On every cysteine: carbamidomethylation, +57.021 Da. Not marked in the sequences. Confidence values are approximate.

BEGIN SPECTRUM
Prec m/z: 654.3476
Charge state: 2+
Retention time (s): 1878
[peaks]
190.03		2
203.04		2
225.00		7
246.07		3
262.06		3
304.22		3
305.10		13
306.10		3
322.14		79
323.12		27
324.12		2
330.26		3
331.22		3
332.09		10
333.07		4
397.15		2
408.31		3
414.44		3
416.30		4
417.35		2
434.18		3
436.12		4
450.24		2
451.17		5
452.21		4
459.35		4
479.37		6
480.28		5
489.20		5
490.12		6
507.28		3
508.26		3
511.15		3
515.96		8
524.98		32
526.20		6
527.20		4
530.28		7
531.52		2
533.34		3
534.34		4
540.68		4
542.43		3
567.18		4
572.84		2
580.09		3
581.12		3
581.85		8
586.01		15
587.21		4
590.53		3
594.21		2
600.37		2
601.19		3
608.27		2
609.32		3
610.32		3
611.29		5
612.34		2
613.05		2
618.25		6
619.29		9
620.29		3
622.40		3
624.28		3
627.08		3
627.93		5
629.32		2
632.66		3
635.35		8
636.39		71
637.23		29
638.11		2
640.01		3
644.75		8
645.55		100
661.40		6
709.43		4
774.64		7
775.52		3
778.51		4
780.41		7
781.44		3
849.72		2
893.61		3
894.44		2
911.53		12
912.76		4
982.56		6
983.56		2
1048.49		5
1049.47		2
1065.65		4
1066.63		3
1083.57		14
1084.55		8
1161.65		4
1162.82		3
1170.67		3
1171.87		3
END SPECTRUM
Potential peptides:
1. HSTAHLMAQAIK (99%)
Modifications: none; Molecular formula: C56H94N18O16S; Explained intensity: 35%; Bonds covered: 11 of 11; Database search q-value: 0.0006; Protein match: Threonine--tRNA ligase (thrS, A0A7V9Z478); Position in protein: 76-87
Peak assignments: 331.22 [y(3)]; 397.15 [b(4)]; 459.35 [y(4)]; 515.96 [b(10)-H2O++]; 524.98 [b(10)++]; 530.28 [y(5)]; 534.34 [b(5)]; 586.01 [y(11)++]; 619.29 [a(6)]; 629.32 [b(6)-H2O]; 645.55 [p-H2O++]; 661.40 [y(6)]; 911.53 [y(8)]; 982.56 [y(9)]; 983.56 [y(9) isotope]; 1048.49 [b(10)]; 1049.47 [b(10) isotope]; 1065.65 [y(10)-H2O]; 1083.57 [y(10)]; 1084.55 [y(10) isotope]; 1161.65 [b(11)]; 1162.82 [b(11) isotope]; 1170.67 [y(11)]

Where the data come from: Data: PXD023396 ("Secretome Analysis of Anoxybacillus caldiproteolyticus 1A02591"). Sample organism: Thermaerobacillus caldiproteolyticus. Culture supernatant after 12 h at 55°C in casein medium; proteins precipitated with TCA/acetone, denatured in guanidine-HCl, reduced, alkylated, trypsin digested, ZipTip C18 desalted; LC-MS/MS on LTQ Orbitrap Elite. Recorded for this sample: strain: 1A02591; material: culture supernatant (secretome); medium: casein medium (0.3% casein, 0.2% yeast extract, artificial seawater, pH 7.5); time: 12 h growth at 55°C; extract: TCA/acetone precipitated proteins, trypsin digest; genome: JAEILW000000000. Proteins were cut into peptides with trypsin. Instrument used: LTQ Orbitrap Elite. Fragmentation used: CID. MS2 resolution: low (0.5 m/z tolerance).